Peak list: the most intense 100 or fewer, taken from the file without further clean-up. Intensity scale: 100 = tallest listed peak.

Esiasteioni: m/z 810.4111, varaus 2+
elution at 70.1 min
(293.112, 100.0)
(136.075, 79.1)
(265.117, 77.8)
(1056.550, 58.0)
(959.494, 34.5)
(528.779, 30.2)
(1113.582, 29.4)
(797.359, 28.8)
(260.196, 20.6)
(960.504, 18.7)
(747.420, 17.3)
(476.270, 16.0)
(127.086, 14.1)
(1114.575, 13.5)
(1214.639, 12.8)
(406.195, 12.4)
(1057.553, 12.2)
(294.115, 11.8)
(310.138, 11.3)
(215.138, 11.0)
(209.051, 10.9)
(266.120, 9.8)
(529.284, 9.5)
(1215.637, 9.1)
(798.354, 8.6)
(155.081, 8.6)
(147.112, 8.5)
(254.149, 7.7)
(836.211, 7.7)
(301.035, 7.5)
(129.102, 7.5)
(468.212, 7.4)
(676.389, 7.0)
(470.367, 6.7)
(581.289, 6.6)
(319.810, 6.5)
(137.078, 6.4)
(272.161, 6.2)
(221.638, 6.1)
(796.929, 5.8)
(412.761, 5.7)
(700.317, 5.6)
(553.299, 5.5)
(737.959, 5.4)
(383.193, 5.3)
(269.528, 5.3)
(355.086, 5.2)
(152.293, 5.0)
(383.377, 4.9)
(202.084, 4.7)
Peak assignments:
* 147.112 = y1 +K
* 260.196 = y2 +L
* 476.270 = y4 +TD
* 676.389 = y6 +SL
* 747.420 = y7 +A
* 959.494 = y9 +PD
* 1056.550 = y10 +P
* 528.779 = y10^2+
* 1113.582 = y11 +G
* 293.112 = b2 +YE
* 406.195 = b3 +L
* 129.102 = y1-H2O
* 265.117 = a2
* 127.086 = int GP-CO
* 155.081 = int GP
* 215.138 = int LT
* 254.149 = int LTG-H2O
* 272.161 = int LTG
* 310.138 = int PPD
* 581.289 = int PPDASL
* 136.075 = imm. Y
* 137.078 = imm. Y M+1
* 266.120 = a2 M+1
* 294.115 = b2 M+1
* 529.284 = y10^2+ M+1
* 960.504 = y9 M+1
* 1057.553 = y10 M+1
Possible identities:
* YELTGPPDASLTDLK | near certain, 99%
Monoisotopic mass: 1618.8090 Da | Precursor error: -0.8 ppm | Source protein: Putative Heavy metal efflux pump, CzcA family, Acriflavine resistance protein B (NITMOv2_2410, A0A0K2GCY9) | Position in protein: 139-153 | Taxon: Nitrospira moscoviensis | Order taken from the database: Y1-E2, P7-D8, S10-L11, T12-D13

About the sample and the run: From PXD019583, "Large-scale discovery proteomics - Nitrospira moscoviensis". Organism: Nitrospira moscoviensis. Sample details: run type: fraction series; strain: M-1; genome: NZ_CP011801.1; material: cells; medium: NOB mineral salts medium with nitrite; setting: membrane bioreactor, steady state; extract: soluble protein fraction, high pH reversed-phase fractionated; fraction: high pH fraction 3. Proteins were cut into peptides with trypsin. Instrument = Q Exactive.